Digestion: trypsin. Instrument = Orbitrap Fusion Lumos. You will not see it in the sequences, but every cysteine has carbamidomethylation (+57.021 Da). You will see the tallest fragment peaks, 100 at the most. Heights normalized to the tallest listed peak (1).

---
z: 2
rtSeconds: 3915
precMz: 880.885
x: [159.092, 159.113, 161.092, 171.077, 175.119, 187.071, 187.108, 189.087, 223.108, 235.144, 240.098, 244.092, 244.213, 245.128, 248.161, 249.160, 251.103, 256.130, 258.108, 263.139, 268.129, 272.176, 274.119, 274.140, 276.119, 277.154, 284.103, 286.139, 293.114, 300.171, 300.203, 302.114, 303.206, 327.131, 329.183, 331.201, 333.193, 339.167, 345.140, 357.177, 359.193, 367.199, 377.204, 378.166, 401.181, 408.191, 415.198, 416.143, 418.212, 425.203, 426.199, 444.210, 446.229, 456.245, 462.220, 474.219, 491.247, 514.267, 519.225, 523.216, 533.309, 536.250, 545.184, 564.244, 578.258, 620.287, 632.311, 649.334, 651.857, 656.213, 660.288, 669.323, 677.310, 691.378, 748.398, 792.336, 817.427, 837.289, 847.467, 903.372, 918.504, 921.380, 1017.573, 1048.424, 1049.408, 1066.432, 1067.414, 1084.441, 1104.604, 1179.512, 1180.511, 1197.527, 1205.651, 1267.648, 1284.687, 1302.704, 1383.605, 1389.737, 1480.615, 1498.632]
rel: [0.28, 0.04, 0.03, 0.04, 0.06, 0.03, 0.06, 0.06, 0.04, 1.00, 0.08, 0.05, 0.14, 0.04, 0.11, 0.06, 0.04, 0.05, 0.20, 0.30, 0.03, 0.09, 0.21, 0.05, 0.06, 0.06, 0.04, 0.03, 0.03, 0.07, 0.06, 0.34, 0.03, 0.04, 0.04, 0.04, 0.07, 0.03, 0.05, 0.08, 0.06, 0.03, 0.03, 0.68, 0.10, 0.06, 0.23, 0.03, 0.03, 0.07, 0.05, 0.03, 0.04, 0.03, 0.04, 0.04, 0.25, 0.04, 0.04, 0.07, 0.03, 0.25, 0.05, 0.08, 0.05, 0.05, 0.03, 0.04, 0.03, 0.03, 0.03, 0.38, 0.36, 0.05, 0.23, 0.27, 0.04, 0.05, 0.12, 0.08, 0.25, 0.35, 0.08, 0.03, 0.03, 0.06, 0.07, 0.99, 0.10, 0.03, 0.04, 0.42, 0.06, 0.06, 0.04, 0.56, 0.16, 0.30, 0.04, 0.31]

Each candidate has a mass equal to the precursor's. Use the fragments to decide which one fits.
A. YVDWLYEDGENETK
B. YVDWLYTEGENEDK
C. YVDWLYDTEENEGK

Answer: A
Matches among the b and y ions: 13 for A, 8 for B and 8 for C.

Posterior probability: 99%
Assignments:
m/z 235.144: a2
m/z 378.166: b3
m/z 1197.527: y10
m/z 677.310: y6
m/z 921.380: y8
m/z 302.114: int(DW)
m/z 1498.632: y12
m/z 263.139: b2
m/z 159.092: imm. W
m/z 792.336: y7
m/z 536.250: a4
m/z 491.247: y4
m/z 415.198: int(DWL)
m/z 274.119: int(DW-CO)
m/z 1383.605: y11
m/z 248.161: y2
m/z 401.181: int(VDW)
m/z 272.176: int(WL-CO)
m/z 564.244: b4
m/z 903.372: y8-H2O
m/z 1067.414: y9-NH3
m/z 300.171: int(WL)
m/z 359.193: y3-H2O
m/z 249.160: int(LY-CO)
m/z 277.154: int(LY)
m/z 345.140: int(NET)
m/z 578.258: int(DWLY)
m/z 244.092: int(EN)
m/z 620.287: y5
m/z 474.219: y4-NH3
m/z 327.131: int(NET-H2O)
m/z 1480.615: y12-H2O
m/z 245.128: b2-H2O
m/z 1180.511: y10-H2O 13C
m/z 514.267: int(VDWL)
m/z 293.114: int(YE)
m/z 377.204: y3
m/z 416.143: int(DGEN)
m/z 1179.512: y10-H2O
m/z 660.288: y6-NH3
m/z 187.071: int(GE)